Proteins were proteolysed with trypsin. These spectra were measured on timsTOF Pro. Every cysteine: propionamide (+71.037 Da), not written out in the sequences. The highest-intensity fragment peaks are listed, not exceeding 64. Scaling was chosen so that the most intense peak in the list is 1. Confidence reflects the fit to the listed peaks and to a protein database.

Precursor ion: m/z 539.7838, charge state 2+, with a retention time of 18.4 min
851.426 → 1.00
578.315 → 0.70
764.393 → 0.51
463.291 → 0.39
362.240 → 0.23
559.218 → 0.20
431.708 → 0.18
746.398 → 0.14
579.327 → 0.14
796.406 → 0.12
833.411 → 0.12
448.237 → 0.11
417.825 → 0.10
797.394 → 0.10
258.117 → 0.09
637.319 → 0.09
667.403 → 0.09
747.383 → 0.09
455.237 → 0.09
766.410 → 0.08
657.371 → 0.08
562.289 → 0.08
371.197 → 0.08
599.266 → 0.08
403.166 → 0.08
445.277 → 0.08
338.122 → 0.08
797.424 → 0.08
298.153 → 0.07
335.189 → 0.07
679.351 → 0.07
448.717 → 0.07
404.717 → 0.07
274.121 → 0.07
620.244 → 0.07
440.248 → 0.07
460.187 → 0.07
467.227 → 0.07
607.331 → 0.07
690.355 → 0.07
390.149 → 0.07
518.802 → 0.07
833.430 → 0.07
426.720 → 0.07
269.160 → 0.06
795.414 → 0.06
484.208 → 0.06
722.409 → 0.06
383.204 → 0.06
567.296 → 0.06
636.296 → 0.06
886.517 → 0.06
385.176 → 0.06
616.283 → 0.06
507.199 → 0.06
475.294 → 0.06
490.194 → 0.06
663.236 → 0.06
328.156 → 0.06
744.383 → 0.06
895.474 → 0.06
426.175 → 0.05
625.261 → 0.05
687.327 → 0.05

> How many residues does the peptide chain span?
The peptide is 10 residues long.

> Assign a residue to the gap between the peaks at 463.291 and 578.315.
The spacing of 115.024 matches aspartate (D), whose residue mass is 115.027.

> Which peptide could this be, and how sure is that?
GGLSWDTSKK
Estimated probability: 99%

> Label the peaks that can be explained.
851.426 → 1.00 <y7+>
578.315 → 0.70 <y5+>
764.393 → 0.51 <y6+>
463.291 → 0.39 <y4+>
362.240 → 0.23 <y3+>
559.218 → 0.20 <none>
431.708 → 0.18 <none>
746.398 → 0.14 <none>
579.327 → 0.14 <none>
796.406 → 0.12 <none>
833.411 → 0.12 <y7-H2O+>
448.237 → 0.11 <none>
417.825 → 0.10 <none>
797.394 → 0.10 <none>
258.117 → 0.09 <none>
637.319 → 0.09 <none>
667.403 → 0.09 <none>
747.383 → 0.09 <none>
455.237 → 0.09 <none>
766.410 → 0.08 <none>
657.371 → 0.08 <none>
562.289 → 0.08 <none>
371.197 → 0.08 <none>
599.266 → 0.08 <none>
403.166 → 0.08 <none>
445.277 → 0.08 <y4-H2O+>
338.122 → 0.08 <none>
797.424 → 0.08 <none>
298.153 → 0.07 <none>
335.189 → 0.07 <none>
679.351 → 0.07 <none>
448.717 → 0.07 <none>
404.717 → 0.07 <none>
274.121 → 0.07 <int SW>
620.244 → 0.07 <none>
440.248 → 0.07 <none>
460.187 → 0.07 <none>
467.227 → 0.07 <none>
607.331 → 0.07 <none>
690.355 → 0.07 <none>
390.149 → 0.07 <none>
518.802 → 0.07 <none>
833.430 → 0.07 <none>
426.720 → 0.07 <none>
269.160 → 0.06 <none>
795.414 → 0.06 <none>
484.208 → 0.06 <none>
722.409 → 0.06 <none>
383.204 → 0.06 <none>
567.296 → 0.06 <none>
636.296 → 0.06 <none>
886.517 → 0.06 <none>
385.176 → 0.06 <none>
616.283 → 0.06 <none>
507.199 → 0.06 <none>
475.294 → 0.06 <none>
490.194 → 0.06 <int SWDT>
663.236 → 0.06 <none>
328.156 → 0.06 <none>
744.383 → 0.06 <none>
895.474 → 0.06 <none>
426.175 → 0.05 <none>
625.261 → 0.05 <none>
687.327 → 0.05 <none>

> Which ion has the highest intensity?
m/z 851.426 is due to y7+, that is, the last 7 residues (SWDTSKK), charge 1+.

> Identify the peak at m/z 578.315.
Ion y5+ is the peak at m/z 578.315: the last 5 residues (DTSKK), charge 1+.